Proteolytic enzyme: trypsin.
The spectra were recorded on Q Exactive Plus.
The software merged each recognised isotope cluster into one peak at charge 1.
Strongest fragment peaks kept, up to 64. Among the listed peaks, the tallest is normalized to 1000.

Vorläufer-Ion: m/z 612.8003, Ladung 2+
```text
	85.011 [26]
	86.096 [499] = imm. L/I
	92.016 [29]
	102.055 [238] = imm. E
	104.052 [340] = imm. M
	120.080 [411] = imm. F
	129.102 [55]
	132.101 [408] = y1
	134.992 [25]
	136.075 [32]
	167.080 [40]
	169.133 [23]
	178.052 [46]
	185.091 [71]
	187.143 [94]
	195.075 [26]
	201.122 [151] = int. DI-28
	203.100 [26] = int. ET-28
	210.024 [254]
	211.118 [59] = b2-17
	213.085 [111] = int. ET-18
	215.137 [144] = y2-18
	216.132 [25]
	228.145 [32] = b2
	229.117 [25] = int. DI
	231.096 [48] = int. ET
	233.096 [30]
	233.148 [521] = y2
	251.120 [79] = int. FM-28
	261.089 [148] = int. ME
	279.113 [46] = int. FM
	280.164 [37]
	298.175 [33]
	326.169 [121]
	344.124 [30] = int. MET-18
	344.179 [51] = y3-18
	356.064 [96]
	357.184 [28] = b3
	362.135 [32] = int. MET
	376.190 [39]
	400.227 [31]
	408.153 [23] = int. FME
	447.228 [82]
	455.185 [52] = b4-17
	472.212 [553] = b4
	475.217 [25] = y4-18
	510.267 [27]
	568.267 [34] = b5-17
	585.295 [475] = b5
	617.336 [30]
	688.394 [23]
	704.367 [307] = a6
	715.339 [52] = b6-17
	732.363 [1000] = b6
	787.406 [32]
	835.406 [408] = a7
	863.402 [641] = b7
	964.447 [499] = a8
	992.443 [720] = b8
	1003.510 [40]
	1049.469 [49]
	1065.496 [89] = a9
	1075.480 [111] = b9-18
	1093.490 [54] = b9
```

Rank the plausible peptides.
AREDIFMETL
Chance of being right: 0.99

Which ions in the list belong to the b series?
b2, b3, b4, b5, b6, b7, b8 and b9.

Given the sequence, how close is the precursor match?
The computed m/z is 612.8001; the error is therefore +0.3 ppm.

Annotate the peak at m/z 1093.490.
You are looking at b9 at m/z 1093.490, which corresponds to the first 9 residues (AREDIFMET), charge 1+.